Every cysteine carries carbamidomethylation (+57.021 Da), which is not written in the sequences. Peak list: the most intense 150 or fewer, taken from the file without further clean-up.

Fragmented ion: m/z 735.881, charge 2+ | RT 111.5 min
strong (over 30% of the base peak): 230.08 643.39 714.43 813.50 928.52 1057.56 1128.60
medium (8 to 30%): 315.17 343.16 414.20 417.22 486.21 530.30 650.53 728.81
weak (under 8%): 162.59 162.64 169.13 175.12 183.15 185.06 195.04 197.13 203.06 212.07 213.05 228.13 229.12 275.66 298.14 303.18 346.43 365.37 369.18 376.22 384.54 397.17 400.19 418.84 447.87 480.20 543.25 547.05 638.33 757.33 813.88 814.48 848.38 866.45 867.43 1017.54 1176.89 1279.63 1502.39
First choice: DNLAEDVALLNQR (prob. 0.99)
PTMs: none | Formula: C61H103N19O23 | Calculated mass: 1469.7474 Da | Order not shown by the fragments: D1-N2
Annotated peaks: 175.12 = y1, 303.18 = y2, 417.22 = y3, 530.30 = y4, 643.39 = y5, 714.43 = y6, 813.50 = y7, 928.52 = y8, 1057.56 = y9, 1128.60 = y10, 230.08 = b2, 343.16 = b3, 414.20 = b4, 757.33 = b7, 400.19 = y3-NH3, 212.07 = b2-H2O, 213.05 = b2-NH3, 397.17 = b4-NH3, 315.17 = a3, 228.13 = int NL

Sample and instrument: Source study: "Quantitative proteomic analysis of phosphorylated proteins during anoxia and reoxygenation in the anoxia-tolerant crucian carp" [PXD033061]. Species sampled: Carassius carassius. The sample: material: brain; extract: phosphopeptides (TiO2 enrichment). Protein cleavage by trypsin. MS used: Q Exactive.